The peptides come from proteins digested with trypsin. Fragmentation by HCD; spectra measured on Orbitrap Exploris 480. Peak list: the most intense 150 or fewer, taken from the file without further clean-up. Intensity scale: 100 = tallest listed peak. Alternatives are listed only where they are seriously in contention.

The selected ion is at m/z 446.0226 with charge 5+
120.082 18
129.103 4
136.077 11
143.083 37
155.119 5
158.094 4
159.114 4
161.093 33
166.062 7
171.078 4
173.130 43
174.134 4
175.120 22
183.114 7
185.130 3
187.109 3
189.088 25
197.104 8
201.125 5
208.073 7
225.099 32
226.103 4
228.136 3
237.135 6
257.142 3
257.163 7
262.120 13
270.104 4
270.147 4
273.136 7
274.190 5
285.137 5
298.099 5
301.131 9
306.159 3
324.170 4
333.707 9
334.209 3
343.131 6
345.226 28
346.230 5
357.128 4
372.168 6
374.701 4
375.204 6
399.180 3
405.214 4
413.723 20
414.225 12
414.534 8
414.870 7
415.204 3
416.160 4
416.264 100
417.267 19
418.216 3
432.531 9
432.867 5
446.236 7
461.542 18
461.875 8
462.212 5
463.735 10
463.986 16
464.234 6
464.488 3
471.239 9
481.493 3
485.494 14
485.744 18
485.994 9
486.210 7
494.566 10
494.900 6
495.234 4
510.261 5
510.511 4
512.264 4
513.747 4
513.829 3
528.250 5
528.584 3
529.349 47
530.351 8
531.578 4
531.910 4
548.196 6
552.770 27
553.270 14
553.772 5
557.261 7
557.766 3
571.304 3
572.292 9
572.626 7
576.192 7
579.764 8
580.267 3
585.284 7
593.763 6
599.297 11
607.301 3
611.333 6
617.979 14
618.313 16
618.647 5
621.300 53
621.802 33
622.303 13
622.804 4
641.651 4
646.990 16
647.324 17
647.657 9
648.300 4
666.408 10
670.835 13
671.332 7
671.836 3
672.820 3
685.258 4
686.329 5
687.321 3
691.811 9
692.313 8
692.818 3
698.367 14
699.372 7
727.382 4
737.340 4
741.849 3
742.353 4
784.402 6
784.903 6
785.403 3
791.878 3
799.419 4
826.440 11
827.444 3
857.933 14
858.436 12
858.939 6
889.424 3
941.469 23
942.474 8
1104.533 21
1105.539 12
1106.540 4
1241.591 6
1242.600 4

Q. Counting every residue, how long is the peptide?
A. It has 19 residues.

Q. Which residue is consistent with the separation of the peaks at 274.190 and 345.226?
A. Peak-to-peak difference 71.036; matches alanine (A), residue mass 71.037.

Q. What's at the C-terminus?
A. Arginine, i.e. R.

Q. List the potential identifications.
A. STVSHFNIVHYDC[Carbamidomethyl]HLAAVR, 0.99

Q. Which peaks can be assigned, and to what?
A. {"120.08": "immonium F", "136.08": "immonium Y", "143.08": "AA internal", "158.09": "y1-17", "159.11": "VS-28 internal", "161.09": "a2", "171.08": "b2-18", "173.13": "TV-28 internal", "174.13": "TV-28 internal 13C", "175.12": "y1", "183.11": "TV-18 internal", "185.13": "LA internal", "187.11": "VS internal", "189.09": "b2", "197.10": "SH-28 internal", "201.13": "TV internal", "225.10": "SH internal", "226.10": "SH internal 13C", "228.14": "NI internal", "237.14": "VH internal", "257.14": "HF-28 internal", "257.16": "y2-17", "262.12": "FN internal", "270.10": "C[Carbamidomethyl]H-28 internal", "270.15": "b3-18", "273.14": "HY-28 internal", "274.19": "y2", "285.14": "HF internal", "298.10": "C[Carbamidomethyl]H internal", "301.13": "HY internal", "306.16": "VSH-18 internal", "324.17": "VSH internal", "333.71": "y6^2", "334.21": "y6^2 13C", "345.23": "y3", "346.23": "y3 13C", "372.17": "SHF internal", "375.20": "FNI internal", "399.18": "HFN internal", "405.21": "y7-17^2", "413.72": "y7^2", "414.23": "y7^2 13C", "414.53": "y10^3", "414.87": "y10^3 13C", "415.20": "y10^3 13C2", "416.16": "HYD internal", "416.26": "y4", "417.27": "y4 13C", "471.24": "y8^2", "486.21": "SHFN internal", "512.26": "HFNI internal", "529.35": "y5", "530.35": "y5 13C", "552.77": "y9^2", "553.27": "y9^2 13C", "553.77": "y9^2 13C2", "572.29": "y14^3", "572.63": "y14^3 13C", "576.19": "HYDC[Carbamidomethyl] internal", "617.98": "y15^3", "618.31": "y15^3 13C", "618.65": "y15^3 13C2", "621.30": "y10^2", "621.80": "y10^2 13C", "622.30": "y10^2 13C2", "622.80": "y10^2 13C3", "646.99": "y16^3", "647.32": "y16^3 13C", "647.66": "y16^3 13C2", "666.41": "y6", "670.84": "y11^2", "671.33": "y11^2 13C", "671.84": "y11^2 13C2", "727.38": "y12^2", "784.40": "y13^2", "784.90": "y13^2 13C", "785.40": "y13^2 13C2", "826.44": "y7", "827.44": "y7 13C", "857.93": "y14^2", "858.44": "y14^2 13C", "858.94": "y14^2 13C2", "941.47": "y8", "942.47": "y8 13C", "1104.53": "y9", "1105.54": "y9 13C", "1106.54": "y9 13C2", "1241.59": "y10", "1242.60": "y10 13C"}

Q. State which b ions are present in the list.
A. b2.

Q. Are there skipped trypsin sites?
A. None were missed.

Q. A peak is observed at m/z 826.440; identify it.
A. At m/z 826.440: y7, corresponding to the last 7 residues (CHLAAVR), charge 1+.

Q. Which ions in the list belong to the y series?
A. y1, y2, y3, y4, y5, y6, y7, y8, y9, y10, y11, y12, y13, y14, y15 and y16.